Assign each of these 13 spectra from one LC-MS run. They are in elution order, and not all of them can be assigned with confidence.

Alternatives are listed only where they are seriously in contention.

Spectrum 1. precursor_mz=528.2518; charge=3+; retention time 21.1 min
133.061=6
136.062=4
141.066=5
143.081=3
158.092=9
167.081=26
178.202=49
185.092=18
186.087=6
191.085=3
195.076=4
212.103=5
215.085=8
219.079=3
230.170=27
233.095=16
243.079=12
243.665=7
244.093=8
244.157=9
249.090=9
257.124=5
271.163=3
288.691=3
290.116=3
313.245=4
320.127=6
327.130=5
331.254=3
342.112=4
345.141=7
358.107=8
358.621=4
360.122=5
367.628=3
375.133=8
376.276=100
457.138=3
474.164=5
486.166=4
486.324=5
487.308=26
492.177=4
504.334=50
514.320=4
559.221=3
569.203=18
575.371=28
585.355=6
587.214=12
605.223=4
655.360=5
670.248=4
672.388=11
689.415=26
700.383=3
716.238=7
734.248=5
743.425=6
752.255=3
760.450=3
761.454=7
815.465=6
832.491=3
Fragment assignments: 376.276 -> y1+, 504.334 -> y2+, 575.371 -> y3+, 689.415 -> y4+, 760.450 -> y5+, 605.223 -> b5+, 752.255 -> b6+, 486.324 -> y2-H2O+, 487.308 -> y2-NH3+, 244.157 -> y2-NH3++, 672.388 -> y4-NH3+, 743.425 -> y5-NH3+, 243.079 -> b2-H2O+, 358.107 -> b3-H2O+, 486.166 -> b4-H2O+, 587.214 -> b5-H2O+, 734.248 -> b6-H2O+, 233.095 -> a2+, 143.081 -> AA internal, 158.092 -> AN-CO internal, 186.087 -> AN internal, 191.085 -> M[+15.9949]A-CO internal, 219.079 -> M[+15.9949]A internal, 244.093 -> DQ internal, 249.090 -> TM[+15.9949] internal, 257.124 -> AAN internal, 290.116 -> M[+15.9949]AA internal, 320.127 -> TM[+15.9949]A internal, 327.130 -> DQT-H2O internal, 345.141 -> DQT internal, 375.133 -> MDQ internal, 492.177 -> DQTM[+15.9949] internal, 230.170 -> cleaved tag
Hits: {"EMDQTM[+15.9949]AANAQK[+229.1629]": 0.99}
Chemical formula: C60[13C]4H108N17[15N]O24S2
Calculated monoisotopic mass: 1581.7330 Da
Bond coverage: 7 of 11
Protein's organism: Mus musculus

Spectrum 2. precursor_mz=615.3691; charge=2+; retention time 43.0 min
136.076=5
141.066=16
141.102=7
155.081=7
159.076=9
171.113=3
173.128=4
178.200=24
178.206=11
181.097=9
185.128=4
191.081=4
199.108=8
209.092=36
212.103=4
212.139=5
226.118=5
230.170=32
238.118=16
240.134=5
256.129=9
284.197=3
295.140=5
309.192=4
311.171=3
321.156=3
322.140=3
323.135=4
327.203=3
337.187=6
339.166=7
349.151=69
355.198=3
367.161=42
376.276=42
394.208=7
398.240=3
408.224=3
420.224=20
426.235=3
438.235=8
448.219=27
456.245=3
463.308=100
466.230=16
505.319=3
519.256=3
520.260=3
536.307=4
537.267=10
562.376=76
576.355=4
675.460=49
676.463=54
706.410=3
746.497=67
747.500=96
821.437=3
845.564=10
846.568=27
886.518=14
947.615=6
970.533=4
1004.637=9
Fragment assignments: 376.276 -> y1+, 463.308 -> y2+, 562.376 -> y3+, 675.460 -> y4+, 746.497 -> y5+, 845.564 -> y6+, 209.092 -> b2-H2O+, 367.161 -> b4-H2O+, 466.230 -> b5-H2O+, 537.267 -> b6-H2O+, 199.108 -> a2+, 256.129 -> a3+, 141.066 -> GT-H2O internal, 155.081 -> PG internal, 159.076 -> GT internal, 171.113 -> VA internal, 185.128 -> AL internal, 284.197 -> VAL internal, 355.198 -> PGTV internal, 426.235 -> PGTVA internal, 230.170 -> cleaved tag
Hits: {"EPGTVALVSK[+229.1629]": 0.99}
Chemical formula: C52[13C]4H97N12[15N]O17
Calculated monoisotopic mass: 1228.7230 Da
Bond coverage: 6 of 9
Protein's organism: Mus musculus

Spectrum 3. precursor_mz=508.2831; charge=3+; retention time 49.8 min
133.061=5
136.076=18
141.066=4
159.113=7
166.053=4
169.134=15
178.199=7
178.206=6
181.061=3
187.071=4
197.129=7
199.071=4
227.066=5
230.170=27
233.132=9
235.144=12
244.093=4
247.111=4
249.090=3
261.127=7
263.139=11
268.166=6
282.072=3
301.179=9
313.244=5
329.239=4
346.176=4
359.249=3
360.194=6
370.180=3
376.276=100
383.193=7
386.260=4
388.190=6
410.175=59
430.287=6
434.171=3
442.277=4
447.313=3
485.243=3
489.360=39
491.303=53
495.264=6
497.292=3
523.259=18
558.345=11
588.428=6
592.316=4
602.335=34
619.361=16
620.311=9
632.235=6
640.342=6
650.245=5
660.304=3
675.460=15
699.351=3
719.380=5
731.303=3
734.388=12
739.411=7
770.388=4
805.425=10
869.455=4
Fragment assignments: 376.276 -> y1+, 489.360 -> y2+, 588.428 -> y3+, 675.460 -> y4+, 249.090 -> b2+, 434.171 -> b4+, 650.245 -> b6+, 359.249 -> y1-NH3+, 632.235 -> b6-H2O+, 731.303 -> b7-H2O+, 230.170 -> cleaved tag
Hits: {"TM[+15.9949]QGSEVVSVLK[+229.1629]": 0.99}
Chemical formula: C62[13C]4H116N15[15N]O22S
Calculated monoisotopic mass: 1521.8275 Da
Bond coverage: 7 of 11
Protein's organism: Mus musculus

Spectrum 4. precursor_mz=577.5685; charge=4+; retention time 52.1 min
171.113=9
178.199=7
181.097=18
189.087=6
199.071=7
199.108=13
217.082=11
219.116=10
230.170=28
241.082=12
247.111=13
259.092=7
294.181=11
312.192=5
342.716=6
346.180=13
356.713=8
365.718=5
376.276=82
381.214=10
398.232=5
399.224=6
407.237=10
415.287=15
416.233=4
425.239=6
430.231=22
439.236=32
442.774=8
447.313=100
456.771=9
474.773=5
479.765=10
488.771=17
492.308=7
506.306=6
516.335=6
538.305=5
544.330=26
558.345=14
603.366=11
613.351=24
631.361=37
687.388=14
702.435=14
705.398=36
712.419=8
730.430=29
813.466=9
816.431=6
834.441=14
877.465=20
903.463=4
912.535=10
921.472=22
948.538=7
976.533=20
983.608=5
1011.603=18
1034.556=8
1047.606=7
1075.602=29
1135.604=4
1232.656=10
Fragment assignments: 376.276 -> y1+, 447.313 -> y2+, 705.398 -> y4+, 834.441 -> y5+, 921.472 -> y6+, 1034.556 -> y7+, 1135.604 -> y8+, 1232.656 -> y9+, 415.287 -> b2+, 544.330 -> b3+, 631.361 -> b4+, 730.430 -> b5+, 365.718 -> b5++, 877.465 -> b6+, 439.236 -> b6++, 976.533 -> b7+, 488.771 -> b7++, 1075.602 -> b8+, 538.305 -> b8++, 558.345 -> y3-H2O+, 687.388 -> y4-H2O+, 816.431 -> y5-H2O+, 903.463 -> y6-H2O+, 613.351 -> b4-H2O+, 712.419 -> b5-H2O+, 356.713 -> b5-H2O++, 813.466 -> b6-CH4SO+, 430.231 -> b6-H2O++, 912.535 -> b7-CH4SO+, 479.765 -> b7-H2O++, 1011.603 -> b8-CH4SO+, 516.335 -> a3+, 603.366 -> a4+, 702.435 -> a5+, 948.538 -> a7+, 1047.606 -> a8+, 171.113 -> PT-CO internal, 181.097 -> PT-H2O internal, 189.087 -> ES-CO internal, 199.071 -> ES-H2O internal, 199.108 -> PT internal, 217.082 -> ES internal, 219.116 -> VM[+15.9949]-CO internal, 241.082 -> EE-H2O internal, 247.111 -> VM[+15.9949] internal, 259.092 -> EE internal, 294.181 -> PTL-H2O internal, 312.192 -> PTL internal, 346.180 -> VM[+15.9949]V internal, 399.224 -> PTLS internal, 230.170 -> cleaved tag
Hits: {"K[+229.1629]GESVM[+15.9949]VVPTLSEEEAK[+229.1629]": 0.95}
Chemical formula: C94[13C]8H173N21[15N]2O34S
Calculated monoisotopic mass: 2306.2445 Da
Bond coverage: 14 of 16
Protein's organism: Mus musculus

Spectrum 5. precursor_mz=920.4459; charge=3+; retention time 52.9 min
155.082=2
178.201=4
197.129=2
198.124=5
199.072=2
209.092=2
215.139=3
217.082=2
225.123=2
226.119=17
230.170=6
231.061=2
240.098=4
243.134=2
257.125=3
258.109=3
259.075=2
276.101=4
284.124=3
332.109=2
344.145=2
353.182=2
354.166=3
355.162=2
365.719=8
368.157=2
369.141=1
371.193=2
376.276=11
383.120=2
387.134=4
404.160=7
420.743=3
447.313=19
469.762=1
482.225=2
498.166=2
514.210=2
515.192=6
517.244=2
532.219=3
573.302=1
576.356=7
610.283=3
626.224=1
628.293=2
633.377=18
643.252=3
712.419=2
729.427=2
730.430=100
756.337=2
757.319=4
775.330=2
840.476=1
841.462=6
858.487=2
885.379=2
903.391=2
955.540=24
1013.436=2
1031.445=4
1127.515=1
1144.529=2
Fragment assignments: 376.276 -> y1+, 447.313 -> y2+, 576.356 -> y3+, 633.377 -> y4+, 730.430 -> y5+, 365.719 -> y5++, 858.487 -> y6+, 955.540 -> y7+, 243.134 -> b2+, 628.293 -> b5+, 775.330 -> b6+, 903.391 -> b7+, 1031.445 -> b8+, 1144.529 -> b9+, 712.419 -> y5-H2O+, 840.476 -> y6-H2O+, 841.462 -> y6-NH3+, 420.743 -> y6-H2O++, 469.762 -> y7-NH3++, 225.123 -> b2-H2O+, 354.166 -> b3-H2O+, 482.225 -> b4-H2O+, 610.283 -> b5-H2O+, 757.319 -> b6-H2O+, 885.379 -> b7-H2O+, 1013.436 -> b8-H2O+, 1127.515 -> b9-NH3+, 215.139 -> a2+, 155.082 -> PG internal, 198.124 -> PQ-CO internal, 199.072 -> DT-H2O internal, 217.082 -> DT internal, 226.119 -> PQ internal, 231.061 -> DD internal, 240.098 -> EQ-H2O internal, 257.125 -> QQ internal, 258.109 -> EQ internal, 276.101 -> QM[+15.9949] internal, 284.124 -> PGE internal, 332.109 -> DDT internal, 344.145 -> LDD internal, 353.182 -> LEQ-H2O internal, 355.162 -> EPQ internal, 371.193 -> LEQ internal, 404.160 -> QQM[+15.9949] internal, 517.244 -> M[+15.9949]QQI internal, 532.219 -> QQM[+15.9949]Q internal, 230.170 -> cleaved tag
Hits: {"ELEQQM[+15.9949]QQILDDTSEPQPGEAK[+229.1629]": 0.98}
Chemical formula: C112[13C]4H188N29[15N]O45S
Calculated monoisotopic mass: 2758.3170 Da
Bond coverage: 13 of 21
Protein's organism: Mus musculus

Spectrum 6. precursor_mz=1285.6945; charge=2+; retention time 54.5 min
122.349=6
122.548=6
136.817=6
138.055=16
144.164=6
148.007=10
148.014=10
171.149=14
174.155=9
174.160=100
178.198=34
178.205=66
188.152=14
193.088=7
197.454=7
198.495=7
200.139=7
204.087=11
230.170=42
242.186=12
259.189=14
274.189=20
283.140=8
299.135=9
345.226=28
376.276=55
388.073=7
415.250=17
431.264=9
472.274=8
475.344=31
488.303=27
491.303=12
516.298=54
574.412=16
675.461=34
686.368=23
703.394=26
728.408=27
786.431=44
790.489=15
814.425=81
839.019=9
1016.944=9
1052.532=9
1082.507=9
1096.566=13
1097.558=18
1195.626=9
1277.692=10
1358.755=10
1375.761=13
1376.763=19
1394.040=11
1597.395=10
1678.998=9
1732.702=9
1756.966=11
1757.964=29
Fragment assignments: 376.276 -> y1+, 475.344 -> y2+, 574.412 -> y3+, 675.461 -> y4+, 790.489 -> y5+, 1375.761 -> y10+, 1756.966 -> y14+, 415.250 -> b3+, 516.298 -> b4+, 686.368 -> b6+, 814.425 -> b7+, 1096.566 -> b10+, 1195.626 -> b11+, 488.303 -> a4+, 786.431 -> a7+, 283.140 -> GQP internal, 299.135 -> P[+15.9949]GQ internal, 230.170 -> cleaved tag, 1376.763 -> y10+ isotope
Hits: {"[+229.1629]-GAGTP[+15.9949]GQPGQVSQQELDTVVK[+229.1629]": 0.75, "something unlisted": 0.25}

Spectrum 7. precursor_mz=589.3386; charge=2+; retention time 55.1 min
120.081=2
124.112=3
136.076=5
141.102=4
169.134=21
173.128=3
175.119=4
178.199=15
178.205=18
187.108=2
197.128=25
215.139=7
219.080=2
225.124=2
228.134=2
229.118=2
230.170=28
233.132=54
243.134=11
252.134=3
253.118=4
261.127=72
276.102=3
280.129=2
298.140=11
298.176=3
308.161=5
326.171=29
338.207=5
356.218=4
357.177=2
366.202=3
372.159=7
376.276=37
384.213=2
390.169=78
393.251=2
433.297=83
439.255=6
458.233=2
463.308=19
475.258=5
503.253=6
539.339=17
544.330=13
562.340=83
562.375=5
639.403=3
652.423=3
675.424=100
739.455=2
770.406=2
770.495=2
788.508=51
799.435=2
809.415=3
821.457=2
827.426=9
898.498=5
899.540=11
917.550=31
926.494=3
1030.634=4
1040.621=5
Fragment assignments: 376.276 -> y1+, 433.297 -> y2+, 562.340 -> y3+, 675.424 -> y4+, 788.508 -> y5+, 917.550 -> y6+, 1030.634 -> y7+, 261.127 -> b2+, 390.169 -> b3+, 503.253 -> b4+, 544.330 -> y3-H2O+, 770.495 -> y5-H2O+, 899.540 -> y6-H2O+, 197.128 -> b2-CH4SO+, 326.171 -> b3-CH4SO+, 372.159 -> b3-H2O+, 439.255 -> b4-CH4SO+, 233.132 -> a2+, 475.258 -> a4+, 215.139 -> LE-CO internal, 225.124 -> LE-H2O internal, 243.134 -> LE internal, 338.207 -> LEI-H2O internal, 356.218 -> LEI internal, 230.170 -> cleaved tag
Hits: {"M[+15.9949]LEILEGK[+229.1629]": 0.99}
Chemical formula: C49[13C]4H93N10[15N]O16S
Calculated monoisotopic mass: 1176.6627 Da
Bond coverage: 7 of 7
Protein's organism: Mus musculus

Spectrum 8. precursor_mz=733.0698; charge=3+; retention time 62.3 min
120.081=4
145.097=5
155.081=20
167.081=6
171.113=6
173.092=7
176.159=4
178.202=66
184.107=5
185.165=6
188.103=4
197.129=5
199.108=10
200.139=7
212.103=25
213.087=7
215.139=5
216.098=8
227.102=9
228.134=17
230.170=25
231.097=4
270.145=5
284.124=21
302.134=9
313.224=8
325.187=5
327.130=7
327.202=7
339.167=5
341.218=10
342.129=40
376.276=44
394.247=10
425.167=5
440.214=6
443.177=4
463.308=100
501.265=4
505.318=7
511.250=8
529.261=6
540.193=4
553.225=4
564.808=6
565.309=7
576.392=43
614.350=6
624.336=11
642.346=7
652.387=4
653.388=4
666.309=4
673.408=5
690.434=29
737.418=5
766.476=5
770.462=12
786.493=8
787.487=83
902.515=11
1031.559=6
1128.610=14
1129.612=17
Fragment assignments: 376.276 -> y1+, 463.308 -> y2+, 576.392 -> y3+, 690.434 -> y4+, 787.487 -> y5+, 394.247 -> y5++, 902.515 -> y6+, 1031.559 -> y7+, 1128.610 -> y8+, 564.808 -> y8++, 173.092 -> b2+, 302.134 -> b3+, 529.261 -> b6+, 642.346 -> b7+, 673.408 -> y4-NH3+, 770.462 -> y5-NH3+, 155.081 -> b2-H2O+, 284.124 -> b3-H2O+, 511.250 -> b6-H2O+, 624.336 -> b7-H2O+, 737.418 -> b8-H2O+, 145.097 -> a2+, 501.265 -> a6+, 614.350 -> a7+, 171.113 -> IG internal, 184.107 -> PN-CO internal, 188.103 -> NT-CO internal, 199.108 -> TP internal, 200.139 -> NL-CO internal, 212.103 -> PN internal, 213.087 -> DP internal, 216.098 -> NT internal, 227.102 -> PE internal, 228.134 -> NL internal, 231.097 -> TE internal, 325.187 -> PNL internal, 327.130 -> DPN internal, 327.202 -> LVN internal, 341.218 -> IGGI internal, 342.129 -> PED internal, 440.214 -> DPNL internal, 443.177 -> TPED internal, 553.225 -> PEDPN internal, 666.309 -> PEDPNL internal, 230.170 -> cleaved tag, 565.309 -> y8++ isotope, 1129.612 -> y8+ isotope
Hits: {"ATEIGGILVNTPEDPNLSK[+229.1629]": 0.99}
Chemical formula: C93[13C]4H162N23[15N]O33
Calculated monoisotopic mass: 2196.1841 Da
Bond coverage: 12 of 18
Protein's organism: Mus musculus

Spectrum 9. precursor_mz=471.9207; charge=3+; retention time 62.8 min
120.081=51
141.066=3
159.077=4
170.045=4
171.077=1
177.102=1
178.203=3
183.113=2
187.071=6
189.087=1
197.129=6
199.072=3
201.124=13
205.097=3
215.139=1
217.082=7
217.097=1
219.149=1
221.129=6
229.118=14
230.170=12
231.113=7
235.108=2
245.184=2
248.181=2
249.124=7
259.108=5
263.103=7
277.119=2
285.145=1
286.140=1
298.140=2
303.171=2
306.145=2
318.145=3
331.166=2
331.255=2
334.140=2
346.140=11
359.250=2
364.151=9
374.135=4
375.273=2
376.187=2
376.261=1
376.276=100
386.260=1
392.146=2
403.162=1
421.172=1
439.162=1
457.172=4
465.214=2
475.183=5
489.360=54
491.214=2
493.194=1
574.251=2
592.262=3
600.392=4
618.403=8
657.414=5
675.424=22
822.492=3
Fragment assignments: 376.276 -> y1+, 489.360 -> y2+, 245.184 -> y2++, 618.403 -> y3+, 675.424 -> y4+, 822.492 -> y5+, 229.118 -> b2+, 376.187 -> b3+, 491.214 -> b4+, 592.262 -> b5+, 359.250 -> y1-NH3+, 600.392 -> y3-H2O+, 657.414 -> y4-H2O+, 574.251 -> b5-H2O+, 201.124 -> a2+, 159.077 -> GE-CO internal, 177.102 -> FG-CO internal, 187.071 -> GE internal, 189.087 -> DT-CO internal, 199.072 -> DT-H2O internal, 205.097 -> FG internal, 217.082 -> DT internal, 221.129 -> TF-CO internal, 231.113 -> TF-H2O internal, 235.108 -> FD-CO internal, 249.124 -> TF internal, 259.108 -> EF-H2O internal, 263.103 -> FD internal, 277.119 -> EF internal, 306.145 -> TFG internal, 334.140 -> FGE internal, 346.140 -> FDT-H2O internal, 364.151 -> FDT internal, 374.135 -> EFD-H2O internal, 392.146 -> EFD internal, 421.172 -> DTFG internal, 493.194 -> EFDT internal, 120.081 -> imm F, 230.170 -> cleaved tag
Hits: {"VEFDTFGELK[+229.1629]": 0.99}
Chemical formula: C63[13C]4H101N12[15N]O20
Calculated monoisotopic mass: 1412.7390 Da
Bond coverage: 8 of 9
Protein's organism: Mus musculus

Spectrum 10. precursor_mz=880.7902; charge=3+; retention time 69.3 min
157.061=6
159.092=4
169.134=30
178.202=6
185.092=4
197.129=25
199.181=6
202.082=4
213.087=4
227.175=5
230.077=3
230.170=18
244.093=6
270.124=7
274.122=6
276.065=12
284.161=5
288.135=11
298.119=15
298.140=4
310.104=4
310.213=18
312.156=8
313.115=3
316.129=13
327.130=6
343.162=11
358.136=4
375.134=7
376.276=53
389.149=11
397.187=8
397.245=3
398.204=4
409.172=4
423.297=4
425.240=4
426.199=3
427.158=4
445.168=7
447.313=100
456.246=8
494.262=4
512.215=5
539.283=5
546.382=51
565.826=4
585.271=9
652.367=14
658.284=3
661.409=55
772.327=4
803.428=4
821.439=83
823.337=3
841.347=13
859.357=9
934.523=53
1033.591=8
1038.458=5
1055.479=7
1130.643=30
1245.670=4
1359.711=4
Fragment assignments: 376.276 -> y1+, 447.313 -> y2+, 546.382 -> y3+, 661.409 -> y4+, 821.439 -> y5+, 934.523 -> y6+, 1033.591 -> y7+, 1130.643 -> y8+, 565.826 -> y8++, 1245.670 -> y9+, 1359.711 -> y10+, 316.129 -> b2+, 658.284 -> b5+, 772.327 -> b6+, 859.357 -> b7+, 1055.479 -> b9+, 803.428 -> y5-H2O+, 298.119 -> b2-H2O+, 397.187 -> b3-H2O+, 512.215 -> b4-H2O+, 841.347 -> b7-H2O+, 1038.458 -> b9-NH3+, 288.135 -> a2+, 169.134 -> PV-CO internal, 185.092 -> SP internal, 197.129 -> PV internal, 199.181 -> LL-CO internal, 202.082 -> NS internal, 213.087 -> DP internal, 227.175 -> LL internal, 230.077 -> ND internal, 244.093 -> DQ internal, 274.122 -> LC[+57.0215] internal, 276.065 -> C[+57.0215]D internal, 284.161 -> SPV internal, 310.213 -> PVL internal, 312.156 -> DPV internal, 327.130 -> NDP internal, 343.162 -> VDQ internal, 358.136 -> DQN internal, 375.134 -> C[+57.0215]DV internal, 389.149 -> LC[+57.0215]D internal, 397.245 -> SPVL internal, 398.204 -> NSPV internal, 423.297 -> PVLL internal, 425.240 -> DPVL internal, 426.199 -> NDPV internal, 445.168 -> DQNS internal, 456.246 -> LLND internal, 585.271 -> PVLC[+57.0215]D internal, 652.367 -> PVLLND internal, 159.092 -> imm W, 230.170 -> cleaved tag
Hits: {"EWVDQNSPVLLNDPVLC[+57.0215]DVAK[+229.1629]": 0.99}
Chemical formula: C114[13C]4H187N28[15N]O37S
Calculated monoisotopic mass: 2639.3468 Da
Bond coverage: 15 of 20

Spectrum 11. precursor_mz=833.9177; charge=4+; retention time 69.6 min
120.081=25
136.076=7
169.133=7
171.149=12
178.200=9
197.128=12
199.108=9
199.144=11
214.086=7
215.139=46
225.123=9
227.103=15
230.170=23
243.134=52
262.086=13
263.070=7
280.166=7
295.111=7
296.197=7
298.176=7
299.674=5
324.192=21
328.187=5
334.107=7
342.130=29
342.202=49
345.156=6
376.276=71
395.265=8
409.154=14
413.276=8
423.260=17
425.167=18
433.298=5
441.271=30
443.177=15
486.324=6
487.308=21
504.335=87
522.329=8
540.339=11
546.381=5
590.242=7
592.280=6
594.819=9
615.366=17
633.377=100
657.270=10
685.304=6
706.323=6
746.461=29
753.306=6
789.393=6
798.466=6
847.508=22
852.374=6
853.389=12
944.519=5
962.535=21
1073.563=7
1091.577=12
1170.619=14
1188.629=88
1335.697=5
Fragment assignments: 376.276 -> y1+, 504.335 -> y2+, 633.377 -> y3+, 746.461 -> y4+, 847.508 -> y5+, 1188.629 -> y8+, 594.819 -> y8++, 1335.697 -> y9+, 243.134 -> b2+, 342.202 -> b3+, 441.271 -> b4+, 540.339 -> b5+, 486.324 -> y2-H2O+, 487.308 -> y2-NH3+, 615.366 -> y3-H2O+, 1170.619 -> y8-H2O+, 225.123 -> b2-H2O+, 324.192 -> b3-H2O+, 423.260 -> b4-H2O+, 522.329 -> b5-H2O+, 215.139 -> a2+, 413.276 -> a4+, 169.133 -> PV-CO internal, 171.149 -> VV-CO internal, 197.128 -> PV internal, 199.108 -> PE-CO internal, 199.144 -> VV internal, 227.103 -> PE internal, 262.086 -> M[+15.9949]N internal, 280.166 -> PVT-H2O internal, 295.111 -> FM[+15.9949] internal, 298.176 -> PVT internal, 342.130 -> PED internal, 409.154 -> FM[+15.9949]N internal, 443.177 -> PEDT internal, 592.280 -> PVTFM[+15.9949] internal, 685.304 -> PEDTLE internal, 706.323 -> PVTFM[+15.9949]N internal, 120.081 -> imm F, 136.076 -> imm Y, 230.170 -> cleaved tag
Hits: {"ELVVVYGTTENSPVTFM[+15.9949]NFPEDTLEQK[+229.1629]": 0.95}
Chemical formula: C146[13C]4H231N32[15N]O50S
Calculated monoisotopic mass: 3331.6373 Da
Bond coverage: 11 of 26
Protein's organism: Mus musculus

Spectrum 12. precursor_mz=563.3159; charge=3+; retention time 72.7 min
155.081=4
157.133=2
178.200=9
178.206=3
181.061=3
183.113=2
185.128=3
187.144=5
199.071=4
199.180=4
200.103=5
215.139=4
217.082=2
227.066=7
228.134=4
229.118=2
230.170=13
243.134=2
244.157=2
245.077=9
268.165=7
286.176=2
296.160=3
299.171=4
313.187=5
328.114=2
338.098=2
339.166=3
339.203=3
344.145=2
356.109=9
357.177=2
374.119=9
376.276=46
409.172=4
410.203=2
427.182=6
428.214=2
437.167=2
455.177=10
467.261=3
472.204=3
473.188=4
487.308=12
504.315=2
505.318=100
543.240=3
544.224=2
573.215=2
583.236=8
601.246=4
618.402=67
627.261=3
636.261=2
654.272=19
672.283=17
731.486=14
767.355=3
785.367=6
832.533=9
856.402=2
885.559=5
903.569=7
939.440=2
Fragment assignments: 376.276 -> y1+, 505.318 -> y2+, 618.402 -> y3+, 731.486 -> y4+, 832.533 -> y5+, 903.569 -> y6+, 245.077 -> b2+, 374.119 -> b3+, 473.188 -> b4+, 601.246 -> b5+, 672.283 -> b6+, 785.367 -> b7+, 856.402 -> b8+, 487.308 -> y2-H2O+, 244.157 -> y2-H2O++, 885.559 -> y6-H2O+, 227.066 -> b2-H2O+, 356.109 -> b3-H2O+, 455.177 -> b4-H2O+, 583.236 -> b5-H2O+, 654.272 -> b6-H2O+, 767.355 -> b7-H2O+, 939.440 -> b9-H2O+, 217.082 -> a2+, 157.133 -> AI-CO internal, 185.128 -> AI internal, 187.144 -> TL-CO internal, 200.103 -> QA internal, 215.139 -> TL internal, 228.134 -> VQ internal, 229.118 -> EV internal, 243.134 -> IE internal, 268.165 -> IAT-H2O internal, 286.176 -> IAT internal, 299.171 -> VQA internal, 313.187 -> QAI internal, 339.166 -> EVQ-H2O internal, 344.145 -> DEV internal, 357.177 -> EVQ internal, 428.214 -> EVQA internal, 472.204 -> DEVQ internal, 230.170 -> cleaved tag
Hits: {"EDEVQAIATLIEK[+229.1629]": 0.99}
Chemical formula: C71[13C]4H127N16[15N]O26
Calculated monoisotopic mass: 1686.9243 Da
Bond coverage: 11 of 12
Protein's organism: Mus musculus

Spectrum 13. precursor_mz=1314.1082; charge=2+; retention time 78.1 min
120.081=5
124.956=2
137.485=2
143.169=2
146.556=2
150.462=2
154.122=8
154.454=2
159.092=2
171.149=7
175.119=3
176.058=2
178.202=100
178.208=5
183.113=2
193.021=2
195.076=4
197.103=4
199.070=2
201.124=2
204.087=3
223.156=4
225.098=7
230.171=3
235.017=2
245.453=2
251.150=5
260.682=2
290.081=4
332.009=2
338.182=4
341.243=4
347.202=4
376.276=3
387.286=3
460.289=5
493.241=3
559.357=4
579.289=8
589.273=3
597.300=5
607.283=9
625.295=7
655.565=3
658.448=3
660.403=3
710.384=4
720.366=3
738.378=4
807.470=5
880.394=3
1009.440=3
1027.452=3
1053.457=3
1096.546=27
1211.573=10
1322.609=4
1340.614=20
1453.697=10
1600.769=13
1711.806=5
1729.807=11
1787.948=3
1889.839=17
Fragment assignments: 175.119 -> y1+, 347.202 -> y3+, 460.289 -> y4+, 559.357 -> y5+, 660.403 -> y6+, 807.470 -> y7+, 1096.546 -> y9+, 1211.573 -> y10+, 1340.614 -> y11+, 1453.697 -> y12+, 1600.769 -> y13+, 1729.807 -> y14+, 1889.839 -> y15+, 625.295 -> b6+, 738.378 -> b7+, 1027.452 -> b9+, 1322.609 -> y11-H2O+, 1711.806 -> y14-H2O+, 607.283 -> b6-H2O+, 720.366 -> b7-H2O+, 880.394 -> b8-H2O+, 1009.440 -> b9-H2O+, 597.300 -> a6+, 710.384 -> a7+, 183.113 -> LS-H2O internal, 197.103 -> SH-CO internal, 201.124 -> LS internal, 223.156 -> HL-CO internal, 225.098 -> SH internal, 251.150 -> HL internal, 290.081 -> C[+57.0215]E internal, 338.182 -> LSH internal, 120.081 -> imm F
Hits: {"ETGLSHLC[+57.0215]EFIEDC[+57.0215]EFTVLATR": 0.99}
Chemical formula: C113H175N29O39S2
Calculated monoisotopic mass: 2626.2043 Da
Bond coverage: 14 of 21
Protein's organism: Mus musculus

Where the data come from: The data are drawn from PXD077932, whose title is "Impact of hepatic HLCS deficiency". The sample derives from Mus musculus. Recorded for this sample: run type: fraction series; material: liver; genotype: Hlcs floxed; time: 24 h fasted; tmt mix: eGFP-injected control and iCre-injected Hlcs liver knockout; fraction: 18. Protease: trypsin. Tandem mass spectra were obtained on Orbitrap Fusion Lumos by means of HCD fragmentation.